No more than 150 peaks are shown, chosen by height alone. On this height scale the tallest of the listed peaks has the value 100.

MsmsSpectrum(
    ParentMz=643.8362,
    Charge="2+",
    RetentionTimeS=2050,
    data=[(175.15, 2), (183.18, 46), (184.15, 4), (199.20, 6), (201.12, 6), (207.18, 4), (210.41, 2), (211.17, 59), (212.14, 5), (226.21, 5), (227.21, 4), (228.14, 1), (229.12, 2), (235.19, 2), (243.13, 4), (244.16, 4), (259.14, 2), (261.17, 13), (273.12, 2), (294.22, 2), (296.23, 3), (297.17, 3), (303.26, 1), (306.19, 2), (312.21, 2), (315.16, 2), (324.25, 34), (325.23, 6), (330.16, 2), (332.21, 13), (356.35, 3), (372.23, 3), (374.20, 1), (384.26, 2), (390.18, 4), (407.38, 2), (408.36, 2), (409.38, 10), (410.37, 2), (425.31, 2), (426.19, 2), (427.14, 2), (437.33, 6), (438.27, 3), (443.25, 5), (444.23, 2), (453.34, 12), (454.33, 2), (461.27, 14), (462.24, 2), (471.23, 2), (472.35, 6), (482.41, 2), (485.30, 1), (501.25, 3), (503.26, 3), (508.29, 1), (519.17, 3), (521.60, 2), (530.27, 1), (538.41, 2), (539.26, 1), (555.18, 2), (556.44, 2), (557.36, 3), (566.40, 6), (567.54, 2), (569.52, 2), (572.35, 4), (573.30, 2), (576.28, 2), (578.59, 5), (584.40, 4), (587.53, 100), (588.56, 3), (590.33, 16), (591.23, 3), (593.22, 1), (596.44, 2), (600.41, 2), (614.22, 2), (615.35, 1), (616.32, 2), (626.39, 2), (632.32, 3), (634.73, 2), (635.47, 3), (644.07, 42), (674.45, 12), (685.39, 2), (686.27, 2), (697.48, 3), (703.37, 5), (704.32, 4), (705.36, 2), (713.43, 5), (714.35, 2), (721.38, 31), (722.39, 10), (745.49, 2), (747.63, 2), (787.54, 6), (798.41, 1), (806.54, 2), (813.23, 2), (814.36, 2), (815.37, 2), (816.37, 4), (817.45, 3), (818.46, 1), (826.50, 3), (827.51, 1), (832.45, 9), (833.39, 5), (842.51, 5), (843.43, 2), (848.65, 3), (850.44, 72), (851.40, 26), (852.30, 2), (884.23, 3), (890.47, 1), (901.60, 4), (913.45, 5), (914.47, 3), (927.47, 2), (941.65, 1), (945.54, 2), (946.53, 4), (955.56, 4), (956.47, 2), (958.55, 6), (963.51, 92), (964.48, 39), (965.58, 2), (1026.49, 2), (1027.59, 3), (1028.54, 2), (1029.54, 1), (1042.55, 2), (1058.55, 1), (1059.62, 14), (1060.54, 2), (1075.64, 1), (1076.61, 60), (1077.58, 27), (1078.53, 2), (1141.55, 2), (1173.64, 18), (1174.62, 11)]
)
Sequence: LPLIEMEEANK, probability 0.99
PTMs: none; Theoretical neutral mass: 1285.6588 Da; Precursor error: -0.7 ppm; Matched intensity: 69%; Bonds covered: 9 of 10; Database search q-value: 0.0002
Peak labels: 587.53 = y10^2; 963.51 = y8; 850.44 = y7; 1076.61 = y9; 211.17 = b2; 183.18 = a2; 964.48 = y8 iso1; 324.25 = b3; 721.38 = y6; 1077.58 = y9 iso1; 851.40 = y7 iso1; 1173.64 = y10; 590.33 = y5; 1059.62 = y9-17; 461.27 = y4; 261.17 = y2; 332.21 = y3; 1174.62 = y10 iso1; 722.39 = y6 iso1; 409.38 = a4; 832.45 = y7-18; 437.33 = b4; 566.40 = b5; 703.37 = y6-18; 443.25 = y4-18; 244.16 = y2-17; 572.35 = y5-18; 955.56 = b8; 591.23 = y5 iso1; 826.50 = b7; 697.48 = b6; 956.47 = b8 iso1; 538.41 = a5; 1026.49 = b9; 1060.54 = y9-17 iso1; 462.24 = y4 iso1; 567.54 = b5 iso1; 827.51 = b7 iso1

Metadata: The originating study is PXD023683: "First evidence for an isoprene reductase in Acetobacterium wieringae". Sample details: organism: enrichment culture (Acetobacterium wieringae and Comamonas sp.); material: cells; medium: H2/bicarbonate minimal medium; treatment: no isoprene; time: 10 days. Peptides were generated by digestion with trypsin. For these measurements the instrument was Orbitrap Fusion Lumos and fragmentation was done by HCD. Expect fragment mass errors of up to 0.5 m/z.